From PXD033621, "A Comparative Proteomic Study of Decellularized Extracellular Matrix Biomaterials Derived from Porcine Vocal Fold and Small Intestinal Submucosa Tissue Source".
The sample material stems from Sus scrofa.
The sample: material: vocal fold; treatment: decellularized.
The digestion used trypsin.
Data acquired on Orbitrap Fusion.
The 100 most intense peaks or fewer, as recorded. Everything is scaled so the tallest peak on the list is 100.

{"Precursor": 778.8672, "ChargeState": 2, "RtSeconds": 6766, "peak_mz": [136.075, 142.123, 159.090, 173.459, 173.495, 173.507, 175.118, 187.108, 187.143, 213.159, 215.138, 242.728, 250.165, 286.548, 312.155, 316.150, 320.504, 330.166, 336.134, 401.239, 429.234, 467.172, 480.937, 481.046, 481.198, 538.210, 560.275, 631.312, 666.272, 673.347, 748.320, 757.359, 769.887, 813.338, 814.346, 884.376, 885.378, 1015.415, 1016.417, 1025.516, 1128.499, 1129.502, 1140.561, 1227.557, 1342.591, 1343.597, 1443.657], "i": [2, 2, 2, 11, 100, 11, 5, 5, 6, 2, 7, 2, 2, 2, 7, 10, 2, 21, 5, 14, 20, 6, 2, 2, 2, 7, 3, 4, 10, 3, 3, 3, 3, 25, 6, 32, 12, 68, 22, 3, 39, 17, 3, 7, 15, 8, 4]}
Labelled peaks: 175.118 = y1 +R; 336.134 = y2 +C[Carboxymethyl]; 467.172 = y3 +M; 538.210 = y4 +A; 666.272 = y5 +Q; 813.338 = y6 +F; 884.376 = y7 +A; 1015.415 = y8 +M; 1128.499 = y9 +I; 1227.557 = y10 +V; 1342.591 = y11 +D; 1443.657 = y12 +T; 215.138 = b2 +IT; 330.166 = b3 +D; 429.234 = b4 +V; 312.155 = b3-H2O; 187.143 = a2; 401.239 = a4; 213.159 = int VI; 316.150 = int TDV; 814.346 = y6 isotope; 885.378 = y7 isotope; 1016.417 = y8 isotope; 1129.502 = y9 isotope; 1343.597 = y11 isotope
Candidates: {"ITDVIMAFQAMC[Carboxymethyl]R": "99%"}
Modifications: carboxymethylation on C12 | Chemical formula: C66H109N17O20S3 | Precursor error: +0.1 ppm | Backbone bonds with an ion: 12 of 12 | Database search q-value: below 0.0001 | Measured neutral mass: 1555.720 Da | Residues the ladder does not order: none